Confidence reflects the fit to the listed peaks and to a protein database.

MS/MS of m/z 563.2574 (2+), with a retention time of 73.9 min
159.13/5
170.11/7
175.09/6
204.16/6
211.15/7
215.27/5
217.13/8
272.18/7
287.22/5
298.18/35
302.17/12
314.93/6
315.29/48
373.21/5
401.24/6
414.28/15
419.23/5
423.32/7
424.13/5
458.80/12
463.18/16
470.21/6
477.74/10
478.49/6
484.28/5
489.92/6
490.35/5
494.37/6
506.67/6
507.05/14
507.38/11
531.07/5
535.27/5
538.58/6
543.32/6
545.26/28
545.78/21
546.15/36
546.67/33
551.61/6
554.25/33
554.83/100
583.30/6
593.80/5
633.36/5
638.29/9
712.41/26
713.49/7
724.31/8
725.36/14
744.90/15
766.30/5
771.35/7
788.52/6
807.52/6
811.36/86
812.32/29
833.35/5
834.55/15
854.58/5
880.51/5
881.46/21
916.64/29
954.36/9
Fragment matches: y1 175.09, y3 423.32, y4 583.30, y5 712.41, y6 811.36, b2 315.29, b3 414.28, b4 543.32, b2-17 298.18, b6-17 833.35, a2 287.22, precursor-18^2 554.25, y5 iso1 713.49, y6 iso1 812.32
Sequences that fit:
* WQVEC(+57.02)FTR [confident, 99%]
Share of listed intensity explained: 35%
Organism: Prymnesium parvum

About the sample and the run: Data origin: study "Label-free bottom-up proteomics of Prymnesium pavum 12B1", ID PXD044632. Source species: Prymnesium parvum. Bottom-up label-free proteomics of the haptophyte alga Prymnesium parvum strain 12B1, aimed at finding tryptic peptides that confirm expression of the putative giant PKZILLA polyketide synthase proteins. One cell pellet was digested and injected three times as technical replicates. The sample: strain: 12B1; material: lyophilized cell pellet; extract: tryptic peptides (urea/SDS lysate). For digestion, trypsin was used. Fragment spectra were generated by CID and measured on Orbitrap Fusion. The fragment scans are low resolution (about ±0.5 m/z).